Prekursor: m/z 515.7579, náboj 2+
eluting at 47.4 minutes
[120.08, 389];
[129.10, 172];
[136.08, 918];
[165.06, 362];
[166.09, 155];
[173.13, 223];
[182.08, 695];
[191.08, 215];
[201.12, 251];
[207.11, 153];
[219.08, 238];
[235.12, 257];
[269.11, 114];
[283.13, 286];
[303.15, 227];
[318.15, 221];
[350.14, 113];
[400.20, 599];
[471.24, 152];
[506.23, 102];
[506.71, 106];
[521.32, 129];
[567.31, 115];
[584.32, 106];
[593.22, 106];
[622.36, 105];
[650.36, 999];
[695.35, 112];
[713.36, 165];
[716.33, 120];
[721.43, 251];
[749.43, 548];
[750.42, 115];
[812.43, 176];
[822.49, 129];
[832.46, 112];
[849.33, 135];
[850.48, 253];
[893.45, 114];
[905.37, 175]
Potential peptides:
1) M[+15.9949]AVEIAPHF 99%
Modifications: oxidation on M1 | Formula: C47H71N11O13S | Calculated mass: 1029.4954 Da | Error: +5.7 ppm | Protein: Tetratricopeptide repeat protein 17 (TTC17, Q96AE7) | Position in protein: 1076-1084 | Organism: Homo sapiens | Observed mass: 1029.501 Da
Identified fragments: 120.08: immonium F; 166.09: y1; 191.08: a2; 219.08: b2; 303.15: y2; 318.15: b3; 400.20: y3; 471.24: y4; 567.31: b6-CH4SO; 584.32: y5; 695.35: y6-H2O; 713.36: y6; 812.43: y7

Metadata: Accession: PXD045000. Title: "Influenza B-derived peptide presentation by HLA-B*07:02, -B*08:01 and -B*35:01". Origin (species): Homo sapiens. The analysis was done without digesting the sample with a protease. Data were collected on Q Exactive.